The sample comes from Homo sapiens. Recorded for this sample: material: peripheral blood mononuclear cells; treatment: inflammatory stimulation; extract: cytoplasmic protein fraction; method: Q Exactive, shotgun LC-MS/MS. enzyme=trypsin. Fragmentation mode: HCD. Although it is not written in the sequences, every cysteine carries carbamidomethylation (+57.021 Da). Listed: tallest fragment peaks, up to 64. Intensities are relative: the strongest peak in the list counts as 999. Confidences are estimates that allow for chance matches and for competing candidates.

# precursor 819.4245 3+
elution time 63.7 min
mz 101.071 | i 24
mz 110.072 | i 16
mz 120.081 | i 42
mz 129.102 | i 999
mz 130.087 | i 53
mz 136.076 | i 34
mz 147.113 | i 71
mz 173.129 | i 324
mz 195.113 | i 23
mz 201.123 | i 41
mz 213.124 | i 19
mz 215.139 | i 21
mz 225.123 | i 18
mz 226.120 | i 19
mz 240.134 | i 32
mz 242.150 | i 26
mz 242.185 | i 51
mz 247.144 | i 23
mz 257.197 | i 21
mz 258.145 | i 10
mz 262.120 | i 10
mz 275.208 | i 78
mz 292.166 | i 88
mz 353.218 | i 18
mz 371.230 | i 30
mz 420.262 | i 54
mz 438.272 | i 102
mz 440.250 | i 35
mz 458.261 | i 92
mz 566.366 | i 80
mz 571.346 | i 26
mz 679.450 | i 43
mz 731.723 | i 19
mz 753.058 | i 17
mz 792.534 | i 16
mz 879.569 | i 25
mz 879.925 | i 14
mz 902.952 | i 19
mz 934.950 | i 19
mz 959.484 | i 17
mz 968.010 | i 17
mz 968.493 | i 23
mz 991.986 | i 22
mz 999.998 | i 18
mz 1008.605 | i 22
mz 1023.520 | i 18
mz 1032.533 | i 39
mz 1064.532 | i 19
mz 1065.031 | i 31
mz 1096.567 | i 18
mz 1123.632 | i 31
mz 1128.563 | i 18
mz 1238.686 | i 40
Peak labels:
mz,ion
147.11,y1
275.21,y2
438.27,y3
566.37,y4
679.45,y5
792.53,y6
879.57,y7
1008.61,y8
1123.63,y9
1000.00,y16++
1064.53,y17++
201.12,b2
458.26,b4
571.35,b5
129.10,y1-H2O
130.09,y1-NH3
257.20,y2-H2O
420.26,y3-H2O
934.95,y15-NH3++
968.01,y16-CH4SO++
1032.53,y17-CH4SO++
440.25,b4-H2O
173.13,a2
353.22,LKE-H2O internal
371.23,LKE internal
101.07,immonium Q
136.08,immonium Y
1065.03,y17++ isotope
Candidates, best first: {"SLKELQEM(+15.99)DKDDESLIKYKK": "99%"}
Mass error: +0.0 ppm
Order not shown by the fragments: S1-L2, Q6-D11